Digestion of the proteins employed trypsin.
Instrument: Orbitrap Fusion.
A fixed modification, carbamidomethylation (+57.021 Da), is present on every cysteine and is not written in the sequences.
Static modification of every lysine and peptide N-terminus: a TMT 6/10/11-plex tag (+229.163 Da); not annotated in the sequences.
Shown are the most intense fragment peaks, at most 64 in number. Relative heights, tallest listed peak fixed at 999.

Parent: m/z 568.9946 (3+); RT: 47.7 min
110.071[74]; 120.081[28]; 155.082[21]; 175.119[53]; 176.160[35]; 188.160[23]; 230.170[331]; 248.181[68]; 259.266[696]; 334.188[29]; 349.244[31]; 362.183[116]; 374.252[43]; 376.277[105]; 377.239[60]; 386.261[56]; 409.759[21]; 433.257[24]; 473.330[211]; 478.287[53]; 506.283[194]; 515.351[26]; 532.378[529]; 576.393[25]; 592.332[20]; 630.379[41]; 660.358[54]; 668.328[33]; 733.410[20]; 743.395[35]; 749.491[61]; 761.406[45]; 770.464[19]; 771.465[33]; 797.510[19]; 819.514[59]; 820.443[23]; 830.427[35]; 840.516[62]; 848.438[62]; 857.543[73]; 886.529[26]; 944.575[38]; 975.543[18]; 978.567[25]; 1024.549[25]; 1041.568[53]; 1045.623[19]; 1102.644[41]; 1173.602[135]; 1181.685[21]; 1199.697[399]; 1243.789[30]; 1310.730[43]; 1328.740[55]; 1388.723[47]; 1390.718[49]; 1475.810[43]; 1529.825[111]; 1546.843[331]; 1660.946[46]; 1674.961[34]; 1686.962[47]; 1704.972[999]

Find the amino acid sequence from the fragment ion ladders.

Precursor (3+) at m/z 568.9946: neutral mass 1703.962 Da.

Beginning at water plus a proton (19.018), read the y ions from the C-terminus:
y1 175.119: +156.101 = R
y2 532.378: +357.259 = K(+229.16)
y? 857.543: +325.165 = a stretch of undetermined residues
y? 944.575: +87.032 = S
y? 1045.623: +101.048 = T
y? 1102.644: +57.021 = G
y? 1199.697: +97.053 = P
y? 1328.740: +129.043 = E
Remaining mass between the last y ion and MH+: 376.23 = F with the terminal +229.16

b ladder (N-terminus first), start = proton (1.007):
b1 377.239: +376.232 = F with the terminal +229.16
b2 506.283: +129.044 = E
b4 660.358: +154.075 = a gap, perhaps G + P
b5 761.406: +101.048 = T
b6 848.438: +87.032 = S
b? 1173.602: +325.164 = a stretch of undetermined residues
Step from the final b ion to the whole peptide (MH+ - H2O): 513.36 = a gap, perhaps K(+229.16) + R

So far the sequence reads FEPGTS<325.164>KR, with masses in place of the unread parts.

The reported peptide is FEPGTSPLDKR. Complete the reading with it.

325.164: PLD, 325.164 by calculation
The peptide's calculated mass is 1703.961 Da.

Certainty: very high
Annotated peaks: 1704.97: precursor, 532.38: y(2), 1199.70: y(9), 230.17: intact tag, 506.28: b(2), 1173.60: b(9), 857.54: y(5), 848.44: b(6), 840.52: y(5)-NH3, 377.24: b(1), 1328.74: y(10), 660.36: b(4), 478.29: a(2), 175.12: y(1), 761.41: b(5), 1310.73: y(10)-H2O, 1102.64: y(8), 630.38: y(3)-NH3, 944.58: y(6), 830.43: b(6)-H2O, 743.40: b(5)-H2O, 349.24: a(1), 120.08: F immonium, 515.35: y(2)-NH3, 820.44: a(6), 1181.69: y(9)-H2O, 733.41: a(5), 1045.62: y(7)